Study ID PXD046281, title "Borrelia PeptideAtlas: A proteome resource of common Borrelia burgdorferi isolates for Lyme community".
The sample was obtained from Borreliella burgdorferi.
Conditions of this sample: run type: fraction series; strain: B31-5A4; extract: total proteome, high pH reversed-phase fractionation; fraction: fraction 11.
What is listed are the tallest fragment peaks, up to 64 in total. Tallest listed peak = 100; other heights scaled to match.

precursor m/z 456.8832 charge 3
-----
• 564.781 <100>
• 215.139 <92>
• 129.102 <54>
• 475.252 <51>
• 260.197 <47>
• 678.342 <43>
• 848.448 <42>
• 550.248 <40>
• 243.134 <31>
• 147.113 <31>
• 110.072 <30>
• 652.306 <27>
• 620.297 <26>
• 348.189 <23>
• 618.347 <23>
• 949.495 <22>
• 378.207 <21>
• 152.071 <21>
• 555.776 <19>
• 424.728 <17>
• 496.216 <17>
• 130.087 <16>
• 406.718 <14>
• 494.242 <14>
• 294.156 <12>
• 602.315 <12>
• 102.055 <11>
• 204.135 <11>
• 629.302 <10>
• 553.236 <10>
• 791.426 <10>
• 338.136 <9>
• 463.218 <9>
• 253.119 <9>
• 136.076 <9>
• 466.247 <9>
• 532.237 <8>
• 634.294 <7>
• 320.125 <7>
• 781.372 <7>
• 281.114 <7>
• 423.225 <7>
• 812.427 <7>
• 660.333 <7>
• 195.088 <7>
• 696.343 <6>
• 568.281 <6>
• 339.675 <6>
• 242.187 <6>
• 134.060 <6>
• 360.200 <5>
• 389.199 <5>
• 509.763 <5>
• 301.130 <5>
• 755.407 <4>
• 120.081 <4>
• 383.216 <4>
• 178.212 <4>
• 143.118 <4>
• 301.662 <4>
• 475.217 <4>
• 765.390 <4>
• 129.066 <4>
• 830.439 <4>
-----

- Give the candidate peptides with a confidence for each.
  {"NKS[+79.9663]FGHKN[+0.9840]DIK": 0.99}

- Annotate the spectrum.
  110.07,imm(H)
120.08,imm(F)
129.10,y1-H2O
130.09,y1-NH3
147.11,y1
242.19,y2-H2O
260.20,y2
378.21,y6^2+
406.72,y7^2+
618.35,y5
755.41,y6
812.43,y7

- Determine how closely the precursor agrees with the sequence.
  By calculation the m/z is 456.8818, which means an error of +3.1 ppm.

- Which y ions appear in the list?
  y1, y2, y5, y6 and y7.